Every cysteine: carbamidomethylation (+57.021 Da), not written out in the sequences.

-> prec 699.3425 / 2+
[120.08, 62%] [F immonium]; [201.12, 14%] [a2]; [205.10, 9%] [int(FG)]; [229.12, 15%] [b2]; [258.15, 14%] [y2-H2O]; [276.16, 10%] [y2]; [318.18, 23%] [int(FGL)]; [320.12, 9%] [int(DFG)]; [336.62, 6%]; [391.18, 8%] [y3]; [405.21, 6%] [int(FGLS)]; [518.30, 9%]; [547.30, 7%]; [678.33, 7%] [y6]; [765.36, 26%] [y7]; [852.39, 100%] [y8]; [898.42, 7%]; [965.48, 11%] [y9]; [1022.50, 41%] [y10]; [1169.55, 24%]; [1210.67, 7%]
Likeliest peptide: LDFGLSSSSLDEK [high]
Error: -1.2 ppm
Intensity explained: 86%
Bonds covered: 8 of 12
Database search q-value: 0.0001
Source protein: Glucose-6-phosphate 1-epimerase (BJF96_g875, A0A2J8CG82)
Organism: Verticillium dahliae
Neutral mass: 1396.670 Da
Order taken from the database: L1-D2, S8-L10, E12-K13

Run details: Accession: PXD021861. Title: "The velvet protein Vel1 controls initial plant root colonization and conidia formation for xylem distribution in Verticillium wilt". The sample was sourced from Verticillium dahliae JR2. Sample conditions: strain: JR2; material: mycelium; medium: potato dextrose medium; time: 72 h growth; extract: GFP-Trap affinity pull-down. Digestion enzyme: trypsin. The mass spectrometer used for acquisition was Q Exactive HF. Note that fragments of known charge are reported as if singly charged.